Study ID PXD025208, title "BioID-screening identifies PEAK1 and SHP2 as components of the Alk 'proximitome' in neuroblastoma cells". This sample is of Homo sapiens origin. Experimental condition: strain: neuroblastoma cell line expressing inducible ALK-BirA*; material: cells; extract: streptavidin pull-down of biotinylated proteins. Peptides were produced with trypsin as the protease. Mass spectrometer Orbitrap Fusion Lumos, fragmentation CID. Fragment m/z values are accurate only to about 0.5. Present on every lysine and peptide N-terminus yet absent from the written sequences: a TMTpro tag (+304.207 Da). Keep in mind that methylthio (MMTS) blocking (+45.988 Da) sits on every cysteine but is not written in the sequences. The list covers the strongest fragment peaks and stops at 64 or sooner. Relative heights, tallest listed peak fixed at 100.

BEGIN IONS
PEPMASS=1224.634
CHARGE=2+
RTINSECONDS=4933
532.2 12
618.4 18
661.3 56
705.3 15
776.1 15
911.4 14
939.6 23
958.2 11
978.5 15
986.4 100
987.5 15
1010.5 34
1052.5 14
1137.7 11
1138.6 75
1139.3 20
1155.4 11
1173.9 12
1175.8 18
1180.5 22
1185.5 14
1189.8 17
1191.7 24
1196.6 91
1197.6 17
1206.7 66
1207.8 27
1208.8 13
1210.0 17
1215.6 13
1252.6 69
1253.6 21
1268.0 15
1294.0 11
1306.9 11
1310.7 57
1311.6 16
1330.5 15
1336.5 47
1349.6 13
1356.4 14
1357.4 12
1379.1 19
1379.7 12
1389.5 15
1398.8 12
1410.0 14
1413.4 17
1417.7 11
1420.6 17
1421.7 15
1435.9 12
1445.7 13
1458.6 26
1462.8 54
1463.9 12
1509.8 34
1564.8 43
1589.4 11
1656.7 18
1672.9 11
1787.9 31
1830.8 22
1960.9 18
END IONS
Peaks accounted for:
532.2  y4+
661.3  y5+ +E
986.4  y8+ +PLD
1196.6  y10+ +PL
1310.7  y11+ +N
1509.8  y13+ +AQ
1656.7  y14+ +F
1830.8  y16+ +SS
618.4  b3+ +ALE
705.3  b4+ +S
939.6  b6+ +SF
1010.5  b7+ +A
1138.6  b8+ +Q
1252.6  b9+ +N
1349.6  b10+ +P
1462.8  b11+ +L
1672.9  b13+ +PL
1787.9  b14+ +D
1445.7  b11-NH3+
911.4  a6+
1215.6  prec-H2O++
987.5  y8+ isotope
1197.6  y10+ isotope
1253.6  b9+ isotope
1311.6  y11+ isotope
1463.9  b11+ isotope
Leading candidate: ALESSFAQNPLPLDEELDR
Conf.: very high, 99%
Calculated mass: 2447.2505 Da
Share of listed intensity explained: 55%
Species: Homo sapiens